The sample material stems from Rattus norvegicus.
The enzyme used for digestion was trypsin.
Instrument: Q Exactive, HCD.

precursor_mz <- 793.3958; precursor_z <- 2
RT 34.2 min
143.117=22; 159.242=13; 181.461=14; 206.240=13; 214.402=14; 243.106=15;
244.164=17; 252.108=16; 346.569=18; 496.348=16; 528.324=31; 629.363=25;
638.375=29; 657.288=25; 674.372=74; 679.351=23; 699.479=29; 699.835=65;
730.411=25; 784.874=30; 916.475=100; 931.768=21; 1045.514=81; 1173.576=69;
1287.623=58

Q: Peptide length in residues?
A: 15 residues in total.

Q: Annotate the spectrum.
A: 916.475: y9+; 1045.514: y10+; 1173.576: y11+; 699.835: y13-NH3++; 1287.623: y12+; 528.324: y5+; 784.874: parent-NH3++; 629.363: y6+; 730.411: y7+; 143.117: a2+; 244.164: y2+; 243.106: QN internal

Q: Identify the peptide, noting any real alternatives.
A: GIQNQEGETTGARPK
Confidence: 0.90